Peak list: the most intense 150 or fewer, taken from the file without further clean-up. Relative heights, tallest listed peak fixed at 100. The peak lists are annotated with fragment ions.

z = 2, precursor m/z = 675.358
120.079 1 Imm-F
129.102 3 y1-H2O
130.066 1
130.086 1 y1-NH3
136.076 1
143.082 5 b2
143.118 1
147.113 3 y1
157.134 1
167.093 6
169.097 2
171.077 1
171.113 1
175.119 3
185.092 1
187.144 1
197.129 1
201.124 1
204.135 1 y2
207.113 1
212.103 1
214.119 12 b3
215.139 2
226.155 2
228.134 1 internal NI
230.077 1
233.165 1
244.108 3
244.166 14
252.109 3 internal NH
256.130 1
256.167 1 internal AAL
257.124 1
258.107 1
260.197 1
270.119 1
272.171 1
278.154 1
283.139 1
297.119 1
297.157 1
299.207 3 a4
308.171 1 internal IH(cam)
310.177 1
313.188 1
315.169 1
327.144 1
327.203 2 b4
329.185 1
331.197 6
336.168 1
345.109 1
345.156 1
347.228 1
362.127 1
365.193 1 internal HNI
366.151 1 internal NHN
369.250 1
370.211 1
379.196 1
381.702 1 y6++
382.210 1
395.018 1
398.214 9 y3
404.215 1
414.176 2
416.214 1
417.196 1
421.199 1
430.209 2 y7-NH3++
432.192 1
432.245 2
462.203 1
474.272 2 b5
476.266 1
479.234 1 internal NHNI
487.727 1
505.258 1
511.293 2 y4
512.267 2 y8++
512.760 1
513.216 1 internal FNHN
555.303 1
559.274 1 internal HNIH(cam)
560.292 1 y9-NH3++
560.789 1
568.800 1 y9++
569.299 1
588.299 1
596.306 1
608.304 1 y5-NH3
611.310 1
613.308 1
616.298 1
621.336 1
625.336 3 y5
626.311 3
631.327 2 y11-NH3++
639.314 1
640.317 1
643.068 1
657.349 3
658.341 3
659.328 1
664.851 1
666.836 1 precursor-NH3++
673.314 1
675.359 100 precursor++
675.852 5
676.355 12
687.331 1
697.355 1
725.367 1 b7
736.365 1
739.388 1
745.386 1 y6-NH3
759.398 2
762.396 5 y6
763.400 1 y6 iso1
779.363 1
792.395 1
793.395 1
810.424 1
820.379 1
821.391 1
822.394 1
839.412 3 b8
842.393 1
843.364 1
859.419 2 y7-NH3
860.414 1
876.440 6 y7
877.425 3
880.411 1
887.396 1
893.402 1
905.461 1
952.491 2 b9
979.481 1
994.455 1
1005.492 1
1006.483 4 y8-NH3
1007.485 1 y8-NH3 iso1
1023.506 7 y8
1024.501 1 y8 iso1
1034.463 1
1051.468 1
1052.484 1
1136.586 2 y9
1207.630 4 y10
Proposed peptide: AAALFNHNIH(cam)GK (probable)
PTMs: carbamidomethylation on H10; Share of listed intensity explained: 59%; Bond coverage: 10 of 11; Neutral mass: 1348.701 Da

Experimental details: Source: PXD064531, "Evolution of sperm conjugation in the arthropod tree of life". Digestion of the proteins employed trypsin. The spectra were recorded on Orbitrap Fusion Lumos.